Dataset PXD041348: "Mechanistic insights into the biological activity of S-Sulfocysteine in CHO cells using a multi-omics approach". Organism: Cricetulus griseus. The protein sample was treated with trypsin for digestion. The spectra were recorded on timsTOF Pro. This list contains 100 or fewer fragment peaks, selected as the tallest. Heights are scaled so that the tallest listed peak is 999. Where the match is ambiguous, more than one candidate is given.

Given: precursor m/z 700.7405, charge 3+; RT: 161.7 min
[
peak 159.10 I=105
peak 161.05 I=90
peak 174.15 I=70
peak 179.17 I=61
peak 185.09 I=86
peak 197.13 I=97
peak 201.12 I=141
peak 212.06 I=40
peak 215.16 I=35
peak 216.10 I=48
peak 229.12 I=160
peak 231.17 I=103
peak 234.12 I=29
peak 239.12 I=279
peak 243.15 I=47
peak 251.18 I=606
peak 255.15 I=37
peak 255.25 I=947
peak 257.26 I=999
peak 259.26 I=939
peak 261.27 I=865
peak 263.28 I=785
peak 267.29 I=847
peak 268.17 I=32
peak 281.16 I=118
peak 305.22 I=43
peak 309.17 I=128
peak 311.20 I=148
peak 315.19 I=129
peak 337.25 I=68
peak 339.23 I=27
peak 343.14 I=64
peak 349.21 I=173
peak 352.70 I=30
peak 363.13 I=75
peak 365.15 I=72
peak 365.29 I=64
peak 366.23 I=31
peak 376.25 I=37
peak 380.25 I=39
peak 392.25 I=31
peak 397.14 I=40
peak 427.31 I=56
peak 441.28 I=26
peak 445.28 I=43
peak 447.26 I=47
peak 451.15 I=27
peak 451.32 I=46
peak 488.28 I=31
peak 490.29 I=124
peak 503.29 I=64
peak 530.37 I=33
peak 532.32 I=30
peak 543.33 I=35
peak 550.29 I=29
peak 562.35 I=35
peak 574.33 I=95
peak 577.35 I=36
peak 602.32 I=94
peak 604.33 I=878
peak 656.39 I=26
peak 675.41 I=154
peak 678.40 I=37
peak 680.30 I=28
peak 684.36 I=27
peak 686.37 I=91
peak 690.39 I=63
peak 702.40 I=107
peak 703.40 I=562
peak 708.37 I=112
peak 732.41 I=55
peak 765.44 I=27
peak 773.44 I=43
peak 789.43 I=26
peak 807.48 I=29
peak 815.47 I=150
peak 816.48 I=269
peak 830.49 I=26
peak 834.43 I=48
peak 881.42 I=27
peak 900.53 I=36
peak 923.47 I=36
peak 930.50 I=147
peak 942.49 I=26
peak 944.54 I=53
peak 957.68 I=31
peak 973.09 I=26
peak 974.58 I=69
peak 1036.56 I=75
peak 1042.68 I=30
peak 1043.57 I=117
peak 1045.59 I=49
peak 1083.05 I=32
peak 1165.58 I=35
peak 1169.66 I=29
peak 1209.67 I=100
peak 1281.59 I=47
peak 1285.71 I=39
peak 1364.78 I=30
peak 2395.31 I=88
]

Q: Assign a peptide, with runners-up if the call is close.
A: [+304.2071]-ANNVLQLLDIQASQLR - 0.99

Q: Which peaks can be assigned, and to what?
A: 604.33 b3 | 703.40 b4 | 816.48 b5 | 675.41 a4 | 815.47 y7 | 930.50 y8 | 490.29 b2 | 1043.57 y9 | 702.40 y6 | 574.33 y5 | 686.37 b4-NH3 | 503.29 y4 | 690.39 y12-H2O^2 | 944.54 b6 | 376.25 b1

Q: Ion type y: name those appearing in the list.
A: y4, y5, y6, y7, y8 and y9.

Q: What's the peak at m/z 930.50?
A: The m/z 930.50 peak is y8, meaning the last 8 residues (DIQASQLR), charge 1+.

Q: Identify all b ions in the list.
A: b1, b2, b3, b4, b5 and b6.